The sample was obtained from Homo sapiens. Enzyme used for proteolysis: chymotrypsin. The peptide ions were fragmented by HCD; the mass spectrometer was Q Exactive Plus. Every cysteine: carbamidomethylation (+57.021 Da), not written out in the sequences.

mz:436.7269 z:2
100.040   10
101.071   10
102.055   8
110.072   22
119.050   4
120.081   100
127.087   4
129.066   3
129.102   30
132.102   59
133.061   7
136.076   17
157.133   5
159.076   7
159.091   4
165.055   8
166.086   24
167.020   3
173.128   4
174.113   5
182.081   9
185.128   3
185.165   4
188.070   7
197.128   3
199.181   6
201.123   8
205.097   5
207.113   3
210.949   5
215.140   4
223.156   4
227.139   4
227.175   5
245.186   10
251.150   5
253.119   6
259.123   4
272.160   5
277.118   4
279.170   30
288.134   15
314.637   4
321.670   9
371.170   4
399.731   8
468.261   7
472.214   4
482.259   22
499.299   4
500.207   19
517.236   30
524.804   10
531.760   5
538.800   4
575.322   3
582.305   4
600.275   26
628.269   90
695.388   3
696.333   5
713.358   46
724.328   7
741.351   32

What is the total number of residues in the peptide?
7 residues in total.

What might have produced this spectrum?
[+42.0106]-GDREQLL - 95%

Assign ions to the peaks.
* 100.04 = b1
* 101.07 = Imm-Q
* 102.06 = Imm-E
* 132.10 = y1
* 227.18 = y2-H2O
* 245.19 = y2
* 314.64 = b5²⁺
* 371.17 = b3
* 472.21 = a4
* 500.21 = b4
* 600.28 = a5
* 628.27 = b5
* 713.36 = a6
* 724.33 = b6-NH3
* 741.35 = b6

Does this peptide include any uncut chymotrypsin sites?
The count is 1, after L6.

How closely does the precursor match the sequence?
The expected m/z is 436.7272, making the error -0.8 ppm.